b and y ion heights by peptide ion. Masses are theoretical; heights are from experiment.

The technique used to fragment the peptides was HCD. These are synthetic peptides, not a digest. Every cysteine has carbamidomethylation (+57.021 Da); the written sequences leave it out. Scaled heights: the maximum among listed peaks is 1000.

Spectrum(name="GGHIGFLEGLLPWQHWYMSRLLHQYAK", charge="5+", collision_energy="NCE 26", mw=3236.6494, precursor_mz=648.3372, mz=[147.113, 218.150, 252.109, 285.145, 341.687, 365.193, 381.213, 406.208, 422.215, 434.719, 491.261, 509.272, 547.803, 569.283, 578.296, 620.982, 623.840, 646.331, 682.367, 683.009, 705.372, 715.360, 753.054, 753.399, 759.415, 790.749, 798.411, 809.756, 811.410, 852.771, 866.941, 868.431, 930.970, 981.515, 1024.010, 1072.536, 1094.599], i=[12, 9, 11, 7, 30, 10, 6, 35, 13, 36, 57, 5, 22, 109, 5, 6, 7, 6, 112, 35, 20, 1000, 177, 234, 6, 26, 21, 168, 52, 47, 32, 93, 27, 101, 12, 64, 9], assignment=["y1", "y2", "b3", "b6(2+)", "b7(2+)", "b4", "y3", "b8(2+)", "b5", "b9(2+)", "b10(2+)", "y4", "b11(2+)", "b6", "y13(3+)", "y14(3+)", "y10(2+)", "y5", "b7", "y15(3+)", "y11(2+)", "y16(3+)", "y17(3+)", "b14(2+)", "y6", "y18(3+)", "y12(2+)", "y19(3+)", "b8", "y20(3+)", "y13(2+)", "b9", "y14(2+)", "b10", "y15(2+)", "y16(2+)", "b11"])

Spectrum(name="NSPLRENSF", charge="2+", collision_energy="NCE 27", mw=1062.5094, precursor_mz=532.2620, mz=[166.086, 202.082, 253.118, 299.135, 349.185, 367.161, 406.206, 431.725, 449.723, 475.241, 496.204, 568.320, 652.305, 697.363, 765.389, 811.406, 862.442, 898.438, 949.474], i=[171, 346, 109, 18, 54, 9, 8, 1000, 33, 90, 5, 19, 72, 76, 76, 76, 967, 78, 30], assignment=["y1", "b2", "y2", "b3", "b6(2+)", "y3", "b7(2+)", "y7(2+)", "b8(2+)", "y8(2+)", "y4", "b5", "y5", "b6", "y6", "b7", "y7", "b8", "y8"])

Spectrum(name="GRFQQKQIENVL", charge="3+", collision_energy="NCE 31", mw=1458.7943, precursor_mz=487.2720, mz=[132.102, 214.130, 231.170, 309.161, 361.198, 373.209, 437.238, 489.257, 493.780, 558.301, 615.323, 617.315, 664.857, 745.410, 873.469, 986.553, 1115.596], i=[1000, 120, 87, 38, 67, 50, 381, 356, 394, 218, 871, 627, 181, 392, 255, 43, 49], assignment=["y1", "b2", "y2", "b5(2+)", "b3", "b6(2+)", "b7(2+)", "b4", "b8(2+)", "b9(2+)", "b10(2+)", "b5", "b11(2+)", "b6", "b7", "b8", "b9"])

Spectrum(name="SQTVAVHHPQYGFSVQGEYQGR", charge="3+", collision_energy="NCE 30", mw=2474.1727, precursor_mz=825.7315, mz=[175.119, 216.098, 232.140, 317.146, 360.199, 416.214, 419.196, 487.251, 523.262, 543.278, 586.320, 624.810, 652.305, 653.320, 709.326, 723.378, 726.855, 770.371, 808.379, 819.905, 837.385, 860.437, 876.908, 883.934, 912.445, 936.453, 945.438, 994.972, 1023.485, 1030.490, 1080.025, 1085.549, 1122.527, 1130.548, 1170.554, 1227.575, 1305.633, 1390.639, 1518.697, 1615.750, 1752.809], i=[84, 1000, 125, 393, 77, 41, 42, 72, 224, 170, 20, 72, 103, 183, 718, 126, 62, 118, 247, 40, 626, 247, 226, 34, 26, 228, 174, 147, 345, 433, 257, 52, 70, 547, 106, 200, 23, 157, 39, 465, 40], assignment=["y1", "b2", "y2", "b3", "y3", "b4", "y7(2+)", "b5", "y4", "b10(2+)", "b6", "b11(2+)", "y5", "b12(2+)", "y6", "b7", "b13(2+)", "b14(2+)", "y14(2+)", "b15(2+)", "y7", "b8", "y15(2+)", "b16(2+)", "b17(2+)", "y8", "y16(2+)", "y17(2+)", "y9", "y18(2+)", "y19(2+)", "b10", "b20(2+)", "y20(2+)", "y10", "y11", "b12", "y12", "y13", "y14", "y15"])

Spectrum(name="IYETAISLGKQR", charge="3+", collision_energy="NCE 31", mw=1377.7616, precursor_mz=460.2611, mz=[175.119, 277.155, 303.178, 344.709, 401.251, 431.272, 436.769, 487.293, 488.294, 551.814, 578.282, 601.378, 633.346, 688.410, 801.494, 872.531, 973.579], i=[255, 161, 74, 178, 201, 46, 161, 557, 495, 704, 36, 264, 666, 1000, 305, 207, 219], assignment=["y1", "b2", "y2", "y6(2+)", "y7(2+)", "y3", "y8(2+)", "y9(2+)", "y4", "y10(2+)", "b5", "y5", "y11(2+)", "y6", "y7", "y8", "y9"])

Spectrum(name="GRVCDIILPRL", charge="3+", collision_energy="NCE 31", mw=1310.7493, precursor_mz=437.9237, mz=[132.102, 193.132, 214.130, 294.632, 313.198, 385.256, 473.229, 498.340, 588.256, 611.424, 701.340, 724.508, 814.424], i=[29, 16, 34, 41, 27, 598, 81, 592, 1000, 477, 365, 24, 109], assignment=["y1", "y3(2+)", "b2", "b5(2+)", "b3", "y3", "b4", "y4", "b5", "y5", "b6", "y6", "b7"])

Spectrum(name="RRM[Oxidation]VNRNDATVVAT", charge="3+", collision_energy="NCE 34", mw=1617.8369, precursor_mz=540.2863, mz=[120.066, 157.108, 191.103, 230.626, 290.171, 313.210, 415.232, 472.254, 529.767, 530.773, 565.286, 615.810, 665.344, 714.878, 750.397], i=[741, 16, 440, 8, 21, 16, 29, 58, 191, 20, 29, 160, 1000, 486, 169], assignment=["y1", "b2(2+)", "y2", "b3(2+)", "y3", "b2", "b6(2+)", "b7(2+)", "b8(2+)", "y10(2+)", "b9(2+)", "b10(2+)", "b11(2+)", "b12(2+)", "b13(2+)"])

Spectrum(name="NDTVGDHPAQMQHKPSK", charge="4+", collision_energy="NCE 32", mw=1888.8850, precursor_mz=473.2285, mz=[147.113, 230.077, 331.198, 384.538, 430.224, 459.293, 487.574, 520.596, 527.777, 554.279, 576.303, 596.352, 644.833, 730.857, 780.391, 1151.599], i=[337, 249, 538, 267, 319, 87, 917, 465, 75, 187, 1000, 161, 211, 650, 229, 72], assignment=["y1", "b2", "y3", "y10(3+)", "y11(3+)", "y4", "y13(3+)", "y14(3+)", "y9(2+)", "y15(3+)", "y10(2+)", "y5", "y11(2+)", "y13(2+)", "y14(2+)", "y10"])

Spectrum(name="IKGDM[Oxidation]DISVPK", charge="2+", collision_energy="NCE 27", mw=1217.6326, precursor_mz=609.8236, mz=[147.113, 242.186, 244.166, 299.208, 343.234, 414.235, 430.266, 543.350, 553.282, 561.270, 658.377, 676.297, 789.381, 805.412, 876.413, 920.439, 975.482, 977.461, 1105.556], i=[48, 209, 1000, 7, 37, 54, 71, 70, 577, 6, 28, 76, 64, 54, 49, 38, 496, 784, 18], assignment=["y1", "b2", "y2", "b3", "y3", "b4", "y4", "y5", "y10(2+)", "b5", "y6", "b6", "b7", "y7", "b8", "y8", "b9", "y9", "y10"])

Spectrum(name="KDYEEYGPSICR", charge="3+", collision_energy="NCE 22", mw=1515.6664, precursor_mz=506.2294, mz=[175.119, 224.620, 244.129, 268.136, 316.663, 333.142, 335.150, 345.174, 407.193, 414.674, 426.705, 443.185, 448.234, 491.227, 491.711, 535.266, 536.235, 555.748, 632.318, 637.280, 665.278, 689.340, 828.341, 852.403, 885.362, 1069.447], i=[20, 12, 8, 5, 1000, 16, 85, 414, 28, 60, 92, 105, 122, 6, 15, 246, 63, 3, 546, 10, 550, 257, 215, 34, 324, 10], assignment=["y1", "y3(2+)", "b2", "y4(2+)", "y5(2+)", "b5(2+)", "y2", "y6(2+)", "b3", "b6(2+)", "y7(2+)", "b7(2+)", "y3", "y8(2+)", "b8(2+)", "y4", "b4", "y9(2+)", "y5", "y10(2+)", "b5", "y6", "b6", "y7", "b7", "b9"])